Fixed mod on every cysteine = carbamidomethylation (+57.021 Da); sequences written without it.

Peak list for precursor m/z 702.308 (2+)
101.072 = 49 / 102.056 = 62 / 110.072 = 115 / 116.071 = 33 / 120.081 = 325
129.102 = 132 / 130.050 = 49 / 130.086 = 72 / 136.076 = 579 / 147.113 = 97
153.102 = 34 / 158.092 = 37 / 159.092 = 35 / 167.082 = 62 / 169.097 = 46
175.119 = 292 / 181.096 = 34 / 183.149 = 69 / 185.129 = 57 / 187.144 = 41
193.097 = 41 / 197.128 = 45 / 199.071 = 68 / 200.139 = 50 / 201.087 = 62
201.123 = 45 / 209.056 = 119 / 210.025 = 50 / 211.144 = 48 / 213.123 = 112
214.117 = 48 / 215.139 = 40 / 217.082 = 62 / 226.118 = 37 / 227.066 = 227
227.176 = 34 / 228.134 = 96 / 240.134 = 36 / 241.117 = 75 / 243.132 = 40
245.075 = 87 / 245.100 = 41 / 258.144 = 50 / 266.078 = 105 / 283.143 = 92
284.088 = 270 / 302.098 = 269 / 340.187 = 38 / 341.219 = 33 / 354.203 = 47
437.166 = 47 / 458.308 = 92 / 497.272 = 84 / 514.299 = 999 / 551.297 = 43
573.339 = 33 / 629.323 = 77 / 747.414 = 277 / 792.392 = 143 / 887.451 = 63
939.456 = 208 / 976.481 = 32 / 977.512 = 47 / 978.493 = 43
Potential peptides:
1. [Acetyl]-DSGYFYDPIER (99%)
Modifications: acetylation on the N-terminus | Formula: C64H86N14O22 | Monoisotopic mass: 1402.6041 Da | Backbone bonds with an ion: 7 of 10 | Species: Homo sapiens
Peak annotations:
101.072 = 49 none / 102.056 = 62 immonium E / 110.072 = 115 none / 116.071 = 33 none / 120.081 = 325 immonium F
129.102 = 132 none / 130.050 = 49 a1 / 130.086 = 72 none / 136.076 = 579 immonium Y / 147.113 = 97 none
153.102 = 34 none / 158.092 = 37 y1-NH3 / 159.092 = 35 none / 167.082 = 62 none / 169.097 = 46 none
175.119 = 292 y1 / 181.096 = 34 none / 183.149 = 69 int(PI-CO) / 185.129 = 57 none / 187.144 = 41 none
193.097 = 41 none / 197.128 = 45 none / 199.071 = 68 none / 200.139 = 50 none / 201.087 = 62 none
201.123 = 45 none / 209.056 = 119 none / 210.025 = 50 none / 211.144 = 48 int(PI) / 213.123 = 112 none
214.117 = 48 none / 215.139 = 40 int(IE-CO) / 217.082 = 62 a2 / 226.118 = 37 none / 227.066 = 227 b2-H2O
227.176 = 34 none / 228.134 = 96 none / 240.134 = 36 none / 241.117 = 75 none / 243.132 = 40 int(IE)
245.075 = 87 b2 / 245.100 = 41 none / 258.144 = 50 none / 266.078 = 105 none / 283.143 = 92 none
284.088 = 270 b3-H2O / 302.098 = 269 b3 / 340.187 = 38 int(PIE) / 341.219 = 33 none / 354.203 = 47 none
437.166 = 47 none / 458.308 = 92 none / 497.272 = 84 y4-NH3 / 514.299 = 999 y4 / 551.297 = 43 none
573.339 = 33 none / 629.323 = 77 y5 / 747.414 = 277 none / 792.392 = 143 y6 / 887.451 = 63 none
939.456 = 208 y7 / 976.481 = 32 none / 977.512 = 47 none / 978.493 = 43 none

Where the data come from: The biological source of the sample is Homo sapiens. Conditions of this sample: material: ejaculated spermatozoa. Digested with trypsin. Fragmentation type: HCD.